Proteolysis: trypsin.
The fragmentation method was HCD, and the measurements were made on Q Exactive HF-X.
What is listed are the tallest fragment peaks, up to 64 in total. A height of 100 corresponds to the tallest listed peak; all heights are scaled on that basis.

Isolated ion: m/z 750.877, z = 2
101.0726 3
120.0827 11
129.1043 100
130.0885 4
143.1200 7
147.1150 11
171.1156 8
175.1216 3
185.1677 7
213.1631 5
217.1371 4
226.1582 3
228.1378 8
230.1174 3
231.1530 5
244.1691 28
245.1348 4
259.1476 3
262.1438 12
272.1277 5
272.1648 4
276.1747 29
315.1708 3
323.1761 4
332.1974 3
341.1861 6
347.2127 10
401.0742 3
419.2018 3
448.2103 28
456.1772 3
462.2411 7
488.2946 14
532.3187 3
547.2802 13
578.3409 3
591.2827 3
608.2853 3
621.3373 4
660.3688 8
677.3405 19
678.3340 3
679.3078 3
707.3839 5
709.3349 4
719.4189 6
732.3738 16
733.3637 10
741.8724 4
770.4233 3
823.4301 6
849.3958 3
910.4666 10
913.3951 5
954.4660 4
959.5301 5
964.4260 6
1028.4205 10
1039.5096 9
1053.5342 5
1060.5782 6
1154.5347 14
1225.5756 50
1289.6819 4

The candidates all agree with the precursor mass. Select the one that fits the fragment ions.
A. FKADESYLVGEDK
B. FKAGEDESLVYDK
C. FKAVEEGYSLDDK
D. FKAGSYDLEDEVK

Choice A (FKADESYLVGEDK).

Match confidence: 0.99
Explained peaks:
m/z 129.1043: y1-H2O
m/z 1225.5756: y11
m/z 276.1747: b2
m/z 448.2103: y4
m/z 677.3405: y12^2
m/z 1154.5347: y10
m/z 547.2802: y5
m/z 262.1438: y2
m/z 120.0827: Imm-F
m/z 147.1150: y1
m/z 910.4666: y8
m/z 347.2127: b3
m/z 1039.5096: y9
m/z 660.3688: y6
m/z 462.2411: b4
m/z 823.4301: y7
m/z 1053.5342: b9
m/z 741.8724: p-H2O^2
m/z 130.0885: y1-NH3
m/z 954.4660: b8
m/z 591.2827: b5
m/z 315.1708: int(KAD)
m/z 259.1476: b2-NH3
Likely co-fragmented peptide: VITQTGEQLGVQTK, charge 2, m/z 751.43; its peaks: b2 213.1631, y5 532.3187, y9 959.5301, y10 1060.5782, y12 1289.6819